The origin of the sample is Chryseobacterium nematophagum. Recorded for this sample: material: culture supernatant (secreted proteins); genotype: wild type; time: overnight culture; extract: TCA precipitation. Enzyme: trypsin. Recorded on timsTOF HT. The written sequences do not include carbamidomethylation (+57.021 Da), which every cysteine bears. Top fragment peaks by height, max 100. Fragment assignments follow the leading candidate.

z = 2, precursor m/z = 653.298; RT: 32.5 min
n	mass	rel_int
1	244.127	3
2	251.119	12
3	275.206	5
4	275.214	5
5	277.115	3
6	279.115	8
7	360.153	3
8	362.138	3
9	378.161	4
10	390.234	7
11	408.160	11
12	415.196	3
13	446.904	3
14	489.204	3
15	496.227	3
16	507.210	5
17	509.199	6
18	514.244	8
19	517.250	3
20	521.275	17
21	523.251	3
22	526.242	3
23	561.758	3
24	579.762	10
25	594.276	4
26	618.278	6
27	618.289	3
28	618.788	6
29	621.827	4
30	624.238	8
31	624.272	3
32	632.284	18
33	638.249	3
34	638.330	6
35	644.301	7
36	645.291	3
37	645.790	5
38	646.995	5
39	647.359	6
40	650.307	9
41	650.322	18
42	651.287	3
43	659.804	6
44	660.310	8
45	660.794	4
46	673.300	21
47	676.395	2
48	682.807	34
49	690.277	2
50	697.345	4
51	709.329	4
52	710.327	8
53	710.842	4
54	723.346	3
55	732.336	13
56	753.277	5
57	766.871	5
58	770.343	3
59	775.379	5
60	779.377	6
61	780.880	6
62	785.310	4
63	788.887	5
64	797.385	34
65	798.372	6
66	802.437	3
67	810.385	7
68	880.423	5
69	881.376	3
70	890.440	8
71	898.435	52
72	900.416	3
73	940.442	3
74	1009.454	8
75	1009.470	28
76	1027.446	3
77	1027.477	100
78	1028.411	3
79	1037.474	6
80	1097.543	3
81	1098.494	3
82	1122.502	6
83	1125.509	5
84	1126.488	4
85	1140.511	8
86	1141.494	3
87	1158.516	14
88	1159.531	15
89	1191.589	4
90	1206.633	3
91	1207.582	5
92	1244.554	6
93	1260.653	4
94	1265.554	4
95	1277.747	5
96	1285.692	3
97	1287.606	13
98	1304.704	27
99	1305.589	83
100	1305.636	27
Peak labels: 275.21 y2, 390.23 y3, 521.28 y4, 650.32 y5, 797.39 y6, 898.44 y7, 1027.48 y8, 514.24 y8^2, 1158.52 y9, 579.76 y9^2, 279.12 b2, 408.16 b3, 509.20 b4, 785.31 b6, 779.38 y6-18, 880.42 y7-18, 1009.47 y8-18, 1140.51 y9-18, 1141.49 y9-17, 251.12 a2, 644.30 precursor-18^2, 1305.59 precursor, 362.14 int. MET, 507.21 int. ETFE
Assignment: FMETFEMDKK 99%
Mods: none | Bond coverage: 8 of 9 | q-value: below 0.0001 | Taxon: Chryseobacterium nematophagum | Precursor neutral mass: 1304.581 Da | Stretches of unproven order: none